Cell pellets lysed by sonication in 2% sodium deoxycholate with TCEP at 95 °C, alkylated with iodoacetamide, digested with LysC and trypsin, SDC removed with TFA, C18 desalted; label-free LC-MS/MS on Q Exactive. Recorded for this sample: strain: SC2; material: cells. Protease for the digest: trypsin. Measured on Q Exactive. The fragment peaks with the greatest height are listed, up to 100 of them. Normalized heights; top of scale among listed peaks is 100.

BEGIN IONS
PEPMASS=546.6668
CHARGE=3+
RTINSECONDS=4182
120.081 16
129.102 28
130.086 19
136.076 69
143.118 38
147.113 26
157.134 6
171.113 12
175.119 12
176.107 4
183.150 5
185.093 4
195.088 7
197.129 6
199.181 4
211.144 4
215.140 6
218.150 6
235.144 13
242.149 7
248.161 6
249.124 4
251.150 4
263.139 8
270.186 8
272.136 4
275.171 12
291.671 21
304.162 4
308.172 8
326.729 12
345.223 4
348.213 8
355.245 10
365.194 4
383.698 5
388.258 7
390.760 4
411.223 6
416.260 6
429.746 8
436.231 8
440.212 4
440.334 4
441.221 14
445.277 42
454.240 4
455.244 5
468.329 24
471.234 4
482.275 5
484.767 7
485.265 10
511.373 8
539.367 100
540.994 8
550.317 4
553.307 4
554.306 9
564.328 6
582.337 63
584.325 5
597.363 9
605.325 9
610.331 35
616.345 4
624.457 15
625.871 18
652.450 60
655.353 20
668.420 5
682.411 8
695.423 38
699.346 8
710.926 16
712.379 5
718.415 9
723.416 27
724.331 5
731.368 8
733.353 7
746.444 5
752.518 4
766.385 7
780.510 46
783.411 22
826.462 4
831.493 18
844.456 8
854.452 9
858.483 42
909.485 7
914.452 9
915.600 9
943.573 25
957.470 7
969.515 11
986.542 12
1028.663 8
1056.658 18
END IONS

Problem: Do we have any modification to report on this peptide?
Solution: No, there is none to report.

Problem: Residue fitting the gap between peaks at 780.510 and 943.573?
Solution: The observed gap, 163.063, agrees with the residue mass of tyrosine (Y), 163.063.

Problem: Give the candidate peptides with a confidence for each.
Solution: RVVIALQYIHGIGAK
Conf.: 99%

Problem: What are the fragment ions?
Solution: 147.113 y1 | 218.150 y2 | 275.171 y3 | 388.258 y4 | 445.277 y5 | 582.337 y6 | 291.671 y6++ | 695.423 y7 | 348.213 y7++ | 858.483 y8 | 429.746 y8++ | 986.542 y9 | 550.317 y10++ | 355.245 b3 | 468.329 b4 | 539.367 b5 | 270.186 b5++ | 652.450 b6 | 326.729 b6++ | 780.510 b7 | 390.760 b7++ | 943.573 b8 | 1056.658 b9 | 597.363 b10++ | 625.871 b11++ | 682.411 b12++ | 710.926 b13++ | 746.444 b14++ | 129.102 y1-H2O | 130.086 y1-NH3 | 969.515 y9-NH3 | 485.265 y9-NH3++ | 120.081 b2-NH3++ | 440.334 a4 | 511.373 a5 | 624.457 a6 | 752.518 a7 | 1028.663 a9 | 540.994 parent-NH3+++ | 143.118 internal GI-CO | 171.113 internal GI | 195.088 internal HG | 242.149 internal LQ | 251.150 internal IH | 308.172 internal IHG | 365.194 internal HGIG | 471.234 internal YIHG | 136.076 imm(Y)
Probably mixed in: RDPIAGLMQTIHER (3+, m/z 546.29): 175.119 y1 | 272.136 b2 | 304.162 y2 | 441.221 y3 | 482.275 b4 | 553.307 b5 | 554.306 y4 | 610.331 b6 | 655.353 y5 | 723.416 b7 | 783.411 y6 | 854.452 b8 | 914.452 y7